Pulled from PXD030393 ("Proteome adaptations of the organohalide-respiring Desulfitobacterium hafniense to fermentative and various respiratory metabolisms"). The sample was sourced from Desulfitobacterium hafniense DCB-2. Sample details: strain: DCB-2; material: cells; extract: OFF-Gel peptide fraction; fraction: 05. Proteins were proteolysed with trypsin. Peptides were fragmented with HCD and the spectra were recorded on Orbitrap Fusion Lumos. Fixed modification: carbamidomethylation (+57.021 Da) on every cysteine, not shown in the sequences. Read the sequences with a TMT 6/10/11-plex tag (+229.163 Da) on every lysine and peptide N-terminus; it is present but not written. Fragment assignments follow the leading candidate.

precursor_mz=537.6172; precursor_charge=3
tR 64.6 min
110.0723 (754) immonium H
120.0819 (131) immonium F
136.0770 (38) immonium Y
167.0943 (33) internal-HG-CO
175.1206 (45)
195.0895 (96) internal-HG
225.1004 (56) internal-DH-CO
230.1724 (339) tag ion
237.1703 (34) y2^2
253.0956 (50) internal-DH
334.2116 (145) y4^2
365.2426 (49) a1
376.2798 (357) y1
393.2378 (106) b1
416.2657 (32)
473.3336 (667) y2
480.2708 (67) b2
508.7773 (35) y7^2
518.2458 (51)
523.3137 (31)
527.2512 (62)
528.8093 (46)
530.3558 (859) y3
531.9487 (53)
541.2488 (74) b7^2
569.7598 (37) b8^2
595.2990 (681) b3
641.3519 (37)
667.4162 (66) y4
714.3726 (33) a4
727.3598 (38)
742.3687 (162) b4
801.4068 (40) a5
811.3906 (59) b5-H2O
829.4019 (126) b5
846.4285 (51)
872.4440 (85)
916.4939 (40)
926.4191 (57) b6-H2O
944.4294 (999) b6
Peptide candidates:
  YSDFSDHGPK | high, 99%
Formula: C67[13C]8H109N15[15N]2O22; Calculated mass: 1609.8142 Da; Precursor mass error: +9.6 ppm; Intensity explained: 91%; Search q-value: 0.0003; Source protein: DNA polymerase III PolC-type (polC, B8FYI4); Protein's organism: Desulfitobacterium hafniense; Order taken from the database: none